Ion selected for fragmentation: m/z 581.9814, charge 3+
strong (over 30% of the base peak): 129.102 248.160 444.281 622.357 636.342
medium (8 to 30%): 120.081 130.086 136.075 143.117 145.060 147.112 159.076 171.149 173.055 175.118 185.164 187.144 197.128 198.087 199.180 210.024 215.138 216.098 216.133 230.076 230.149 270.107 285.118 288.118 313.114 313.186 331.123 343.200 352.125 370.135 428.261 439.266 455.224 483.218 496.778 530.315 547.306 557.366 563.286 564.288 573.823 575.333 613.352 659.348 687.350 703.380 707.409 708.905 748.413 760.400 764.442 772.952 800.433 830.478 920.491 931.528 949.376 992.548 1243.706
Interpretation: DGGTGLPSKTC(+57.02)ILPVTK (confident)
Mods: carbamidomethylation on C11 | Calculated mass: 1742.9237 Da | Precursor error: -0.7 ppm | Cleavages seen: 11 of 16 | Protein match: CWF19-like protein 2 (Cwf19l2, Q8BG79) | Measured neutral mass: 1742.922 Da
Fragment matches: 622.357 is y11^2+ | 129.102 is y1-18 | 444.281 is y4 | 248.160 is y2 | 173.055 is b2 | 931.528 is y8 | 230.076 is b3 | 313.186 is int(PSK) | 147.112 is y1 | 370.135 is b5-18 | 830.478 is y7 | 557.366 is y5 | 483.218 is b6-18 | 707.409 is y13^2+ | 530.315 is y9^2+ | 145.060 is a2 | 198.087 is int(GGT-18) | 130.086 is y1-17 | 313.114 is b4-18 | 613.352 is y11-18^2+ | 1243.706 is y11 | 216.133 is int(SK) | 197.128 is int(PV) | 216.098 is int(GGT) | 331.123 is b4 | 230.149 is y2-18 | 687.350 is int(PSKTC(+57.02)I) | 159.076 is int(GT)

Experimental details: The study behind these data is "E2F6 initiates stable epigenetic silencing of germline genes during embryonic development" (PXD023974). Sample source (organism): Mus musculus. Sample conditions: strain: E14TG2a embryonic stem cells; material: nuclear extract; genotype: 3xHA-E2F6 expressing; treatment: anti-HA immunoprecipitation. Spectra from Q Exactive Plus.